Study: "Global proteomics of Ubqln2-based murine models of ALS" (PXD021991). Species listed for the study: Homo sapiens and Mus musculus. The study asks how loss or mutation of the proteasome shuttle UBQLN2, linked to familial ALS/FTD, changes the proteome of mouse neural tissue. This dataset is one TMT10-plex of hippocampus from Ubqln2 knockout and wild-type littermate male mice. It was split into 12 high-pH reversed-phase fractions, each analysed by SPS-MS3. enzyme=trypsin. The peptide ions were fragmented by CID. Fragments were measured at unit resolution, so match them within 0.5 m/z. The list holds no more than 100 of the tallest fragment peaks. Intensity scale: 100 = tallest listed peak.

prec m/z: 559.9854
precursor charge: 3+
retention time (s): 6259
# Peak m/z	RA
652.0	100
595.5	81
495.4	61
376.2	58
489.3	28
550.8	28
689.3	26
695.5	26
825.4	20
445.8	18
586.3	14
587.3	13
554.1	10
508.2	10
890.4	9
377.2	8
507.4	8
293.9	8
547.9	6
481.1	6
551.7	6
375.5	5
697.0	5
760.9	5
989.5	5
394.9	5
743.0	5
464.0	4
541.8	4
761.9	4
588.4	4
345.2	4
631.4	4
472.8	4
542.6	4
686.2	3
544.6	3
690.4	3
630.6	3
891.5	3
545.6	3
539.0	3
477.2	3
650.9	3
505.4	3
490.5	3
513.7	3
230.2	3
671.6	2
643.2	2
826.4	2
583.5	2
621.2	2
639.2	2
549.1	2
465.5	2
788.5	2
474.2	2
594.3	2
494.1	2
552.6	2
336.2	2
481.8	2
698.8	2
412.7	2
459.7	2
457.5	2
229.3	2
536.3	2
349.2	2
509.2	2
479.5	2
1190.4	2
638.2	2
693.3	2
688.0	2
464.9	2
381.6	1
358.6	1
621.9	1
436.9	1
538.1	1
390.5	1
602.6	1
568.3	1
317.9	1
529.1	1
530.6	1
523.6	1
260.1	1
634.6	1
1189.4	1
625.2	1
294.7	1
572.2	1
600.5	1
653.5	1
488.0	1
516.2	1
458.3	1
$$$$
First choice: [TMT6plex]-MIC[Carbamidomethyl]QQVEAIK[TMT6plex]
Certainty: 98%
Mods: a TMT 6/10/11-plex tag on the N-terminus, carbamidomethylation on C3 and a TMT 6/10/11-plex tag on K10; Formula: C67[13C]8H130N16[15N]2O20S2; Calculated monoisotopic mass: 1676.9359 Da; Precursor mass error: -0.9 ppm; Matched intensity: 64%; Backbone bonds with an ion: 5 of 9; Precursor neutral mass: 1676.934 Da
Fragment assignments:
652.0	b9 2+
595.5	b8 2+
495.4	b6 2+
376.2	y1
489.3	y2
550.8	b7-H2O 2+
689.3	y4
445.8	b5 2+
586.3	b8-H2O 2+
554.1	prec-H2O 3+
890.4	b5
377.2	y1 M+1
989.5	b6
394.9	y5 2+
345.2	y4 2+
690.4	y4 M+1
891.5	b5 M+1
490.5	y2 M+1
788.5	y5
474.2	b2